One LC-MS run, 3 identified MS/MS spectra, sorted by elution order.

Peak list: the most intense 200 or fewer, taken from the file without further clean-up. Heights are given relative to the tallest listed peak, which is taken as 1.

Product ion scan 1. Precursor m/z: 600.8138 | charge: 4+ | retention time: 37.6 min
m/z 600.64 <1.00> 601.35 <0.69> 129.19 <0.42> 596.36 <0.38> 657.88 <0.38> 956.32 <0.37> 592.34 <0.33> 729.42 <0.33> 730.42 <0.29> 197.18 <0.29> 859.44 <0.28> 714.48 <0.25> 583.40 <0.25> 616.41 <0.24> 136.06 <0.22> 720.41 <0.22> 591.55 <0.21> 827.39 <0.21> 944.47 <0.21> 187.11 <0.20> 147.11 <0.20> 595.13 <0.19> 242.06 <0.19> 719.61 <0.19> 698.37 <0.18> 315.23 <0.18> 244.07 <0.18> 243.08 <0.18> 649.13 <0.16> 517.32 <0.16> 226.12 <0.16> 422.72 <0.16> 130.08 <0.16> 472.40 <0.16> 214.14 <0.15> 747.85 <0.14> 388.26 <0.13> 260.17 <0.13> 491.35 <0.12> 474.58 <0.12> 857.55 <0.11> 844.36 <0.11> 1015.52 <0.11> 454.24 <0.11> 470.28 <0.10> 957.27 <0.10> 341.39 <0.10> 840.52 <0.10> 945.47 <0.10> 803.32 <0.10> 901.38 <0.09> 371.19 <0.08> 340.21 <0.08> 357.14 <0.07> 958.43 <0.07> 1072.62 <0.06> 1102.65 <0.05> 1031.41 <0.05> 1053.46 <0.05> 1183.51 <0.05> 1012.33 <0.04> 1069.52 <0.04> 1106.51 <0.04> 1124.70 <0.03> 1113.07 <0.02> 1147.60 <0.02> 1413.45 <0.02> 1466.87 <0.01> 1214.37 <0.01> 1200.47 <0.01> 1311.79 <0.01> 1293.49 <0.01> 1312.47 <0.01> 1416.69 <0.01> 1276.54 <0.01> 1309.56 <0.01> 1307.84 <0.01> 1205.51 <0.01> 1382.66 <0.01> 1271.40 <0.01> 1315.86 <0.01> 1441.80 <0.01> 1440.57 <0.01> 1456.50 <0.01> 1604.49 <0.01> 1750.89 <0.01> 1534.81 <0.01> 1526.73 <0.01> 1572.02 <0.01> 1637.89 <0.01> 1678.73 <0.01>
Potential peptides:
- QLDDKDEEINQQSQLVEKLK	very strong
Mods: none; Formula: C101H170N28O39; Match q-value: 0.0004; From protein: Kinesin-1 heavy chain (Kif5b, Q61768); Organism: Mus musculus; Stretches of unproven order: Q1-L2, D4-K5, D6-E7, E8-I9
Ion assignments: y1 at 147.11, y2 at 260.17, y3 at 388.26, y4 at 517.32, y5 at 616.41, y6 at 729.42, y7 at 857.55, y8 at 944.47, y9 at 1072.62, y11 2+ at 657.88, y15 2+ at 901.38, b2 at 242.06, b3 at 357.14, b7 at 844.36, b7 2+ at 422.72, b10 at 1200.47, b12 at 1456.50, y1-H2O at 129.19, y3-NH3 at 371.19, y7-NH3 at 840.52, b3-NH3 at 340.21, b4-H2O at 454.24, b9-NH3 at 1069.52, a2 at 214.14, y12 2+ or b18 3+ at 714.48, b7-NH3 or b14-H2O 2+ at 827.39, b8-NH3 or y16-H2O 2+ at 956.32, precursor-H2O 4+ at 596.36, y8 isotope at 945.47

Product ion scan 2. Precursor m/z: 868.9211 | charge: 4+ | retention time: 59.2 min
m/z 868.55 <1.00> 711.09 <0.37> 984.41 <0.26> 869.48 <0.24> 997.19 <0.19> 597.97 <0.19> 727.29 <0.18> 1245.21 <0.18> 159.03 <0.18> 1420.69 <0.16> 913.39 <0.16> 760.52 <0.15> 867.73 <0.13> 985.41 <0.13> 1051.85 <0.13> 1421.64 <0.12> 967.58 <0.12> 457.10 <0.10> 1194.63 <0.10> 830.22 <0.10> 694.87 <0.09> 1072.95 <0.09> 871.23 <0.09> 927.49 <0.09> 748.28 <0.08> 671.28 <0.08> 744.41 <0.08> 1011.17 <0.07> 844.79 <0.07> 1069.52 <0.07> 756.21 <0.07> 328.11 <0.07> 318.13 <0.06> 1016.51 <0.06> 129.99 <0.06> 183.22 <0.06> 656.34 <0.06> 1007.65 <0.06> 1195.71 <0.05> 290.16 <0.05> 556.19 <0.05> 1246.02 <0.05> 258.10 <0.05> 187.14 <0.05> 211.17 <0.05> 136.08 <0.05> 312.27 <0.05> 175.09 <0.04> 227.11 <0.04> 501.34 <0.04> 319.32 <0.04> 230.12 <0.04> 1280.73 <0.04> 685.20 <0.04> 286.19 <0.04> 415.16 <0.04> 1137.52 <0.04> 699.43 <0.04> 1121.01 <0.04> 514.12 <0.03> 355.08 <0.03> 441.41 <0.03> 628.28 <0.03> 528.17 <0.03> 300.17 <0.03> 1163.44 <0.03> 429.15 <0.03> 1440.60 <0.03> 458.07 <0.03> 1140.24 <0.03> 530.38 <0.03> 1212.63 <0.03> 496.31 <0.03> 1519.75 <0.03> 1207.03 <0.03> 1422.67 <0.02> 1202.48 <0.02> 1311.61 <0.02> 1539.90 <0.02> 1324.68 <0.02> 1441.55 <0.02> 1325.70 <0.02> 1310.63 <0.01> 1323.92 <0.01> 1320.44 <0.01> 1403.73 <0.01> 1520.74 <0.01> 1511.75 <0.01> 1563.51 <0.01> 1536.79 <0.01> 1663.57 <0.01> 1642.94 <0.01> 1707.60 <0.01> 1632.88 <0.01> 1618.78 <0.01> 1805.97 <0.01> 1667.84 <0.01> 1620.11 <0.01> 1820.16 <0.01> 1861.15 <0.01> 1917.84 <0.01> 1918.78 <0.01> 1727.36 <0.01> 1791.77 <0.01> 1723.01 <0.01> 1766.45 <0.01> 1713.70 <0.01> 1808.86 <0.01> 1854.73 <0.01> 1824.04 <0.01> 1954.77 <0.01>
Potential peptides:
- HSSSGSLAWAPDDEVEADVVPEPVAGAQPAAEKR	strong
Mods: none; Formula: C149H230N42O54; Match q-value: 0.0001; From protein: Arf-GAP with GTPase, ANK repeat and PH domain-containing protein 1 (Agap1, E9Q3K3); Organism: Mus musculus; Stretches of unproven order: H1-A8, P11-D13, E16-D18, P21-E22, P23-A25, G26-Q28, P29-K33
Ion assignments: y1 at 175.09, y6 at 671.28, y9 at 927.49, y12 at 1194.63, y12 2+ at 597.97, y14 at 1420.69, y14 2+ at 711.09, y15 at 1519.75, y15 2+ at 760.52, y19 2+ at 967.58, y24 2+ at 1245.21, y25 2+ at 1280.73, b8 at 727.29, b9 at 913.39, b9 2+ at 457.10, b10 at 984.41, b13 at 1311.61, b14 at 1440.60, b18 at 1854.73, b22 2+ at 1140.24, y2-NH3 at 286.19, y3-NH3 at 415.16, y5-H2O at 556.19, y14-NH3 at 1403.73, a7 at 628.28, y21-NH3 2+ or y21-H2O 2+ at 1072.95, W immonium at 159.03, b10 isotope at 985.41, y12 isotope at 1195.71, y14 isotope at 1421.64, b14 isotope at 1441.55, y15 isotope at 1520.74

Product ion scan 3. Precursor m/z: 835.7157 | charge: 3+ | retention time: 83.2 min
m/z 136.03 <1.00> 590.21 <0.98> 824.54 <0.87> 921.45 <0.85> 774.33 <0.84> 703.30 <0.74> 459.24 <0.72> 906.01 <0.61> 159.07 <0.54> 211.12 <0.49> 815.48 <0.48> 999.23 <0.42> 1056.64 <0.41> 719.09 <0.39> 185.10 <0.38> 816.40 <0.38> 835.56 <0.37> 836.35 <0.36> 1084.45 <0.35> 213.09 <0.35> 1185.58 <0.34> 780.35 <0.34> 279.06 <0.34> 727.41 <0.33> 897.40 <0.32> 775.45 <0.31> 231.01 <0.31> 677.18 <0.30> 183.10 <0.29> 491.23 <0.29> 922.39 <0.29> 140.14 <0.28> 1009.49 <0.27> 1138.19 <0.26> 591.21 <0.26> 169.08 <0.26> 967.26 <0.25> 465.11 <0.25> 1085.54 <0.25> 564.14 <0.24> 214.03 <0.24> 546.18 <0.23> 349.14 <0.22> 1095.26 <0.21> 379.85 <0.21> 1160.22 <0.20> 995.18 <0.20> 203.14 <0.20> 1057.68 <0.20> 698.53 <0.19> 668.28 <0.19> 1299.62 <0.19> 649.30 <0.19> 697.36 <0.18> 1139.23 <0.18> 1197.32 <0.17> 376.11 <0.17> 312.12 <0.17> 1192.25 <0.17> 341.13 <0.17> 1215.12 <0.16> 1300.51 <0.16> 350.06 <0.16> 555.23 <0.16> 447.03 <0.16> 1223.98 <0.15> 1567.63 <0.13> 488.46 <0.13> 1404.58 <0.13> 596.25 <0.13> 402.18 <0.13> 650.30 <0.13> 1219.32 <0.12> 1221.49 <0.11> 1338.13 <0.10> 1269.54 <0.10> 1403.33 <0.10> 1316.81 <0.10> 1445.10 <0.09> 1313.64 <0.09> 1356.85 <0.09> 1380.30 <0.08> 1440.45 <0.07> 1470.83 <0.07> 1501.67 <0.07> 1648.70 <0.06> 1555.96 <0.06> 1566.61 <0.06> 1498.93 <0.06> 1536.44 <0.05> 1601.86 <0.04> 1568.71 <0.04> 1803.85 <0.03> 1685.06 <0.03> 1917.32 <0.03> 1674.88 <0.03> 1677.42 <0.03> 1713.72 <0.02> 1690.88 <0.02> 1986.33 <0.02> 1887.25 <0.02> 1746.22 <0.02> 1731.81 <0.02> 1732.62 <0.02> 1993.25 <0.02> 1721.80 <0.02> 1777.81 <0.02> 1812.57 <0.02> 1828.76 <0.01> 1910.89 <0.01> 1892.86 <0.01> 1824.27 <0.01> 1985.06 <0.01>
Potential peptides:
- ETYDWYPNHNTYFALMGNLR	very strong
Mods: none; Formula: C115H157N29O33S; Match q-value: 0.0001; From protein: Small ribosomal subunit protein mS33 (Mrps33, Q9D2R8); Organism: Mus musculus; Stretches of unproven order: E1-T2, P7-N8, N18-R20
Ion assignments: y3 at 402.18, y4 at 459.24, y5 at 590.21, y6 at 703.30, y7 at 774.33, y8 at 921.45, y9 at 1084.45, y10 at 1185.58, y11 at 1299.62, y12 2+ at 719.09, y14 2+ at 824.54, y15 2+ at 906.01, y16 2+ at 999.23, y17 2+ at 1056.64, y18 2+ at 1138.19, b2 at 231.01, y14-H2O 2+ at 815.48, b2-H2O at 213.09, b3-H2O at 376.11, b5-H2O at 677.18, b12-H2O at 1566.61, b13-H2O at 1713.72, Y immonium at 136.03, W immonium at 159.07, y5 isotope at 591.21, y7 isotope at 775.45, y8 isotope at 922.39, y9 isotope at 1085.54, y11 isotope at 1300.51

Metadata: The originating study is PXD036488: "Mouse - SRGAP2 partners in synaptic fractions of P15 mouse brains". Sample species: Mus musculus. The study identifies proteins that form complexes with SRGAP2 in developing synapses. The sample: strain: Swiss; material: brain synaptic membrane fraction; time: postnatal day 15; extract: co-immunoprecipitation, on-bead tryptic digest. Proteolysis was carried out with trypsin. Fragmentation: HCD; instrument: Orbitrap Fusion. Fragments were measured at unit resolution, so match them within 0.5 m/z.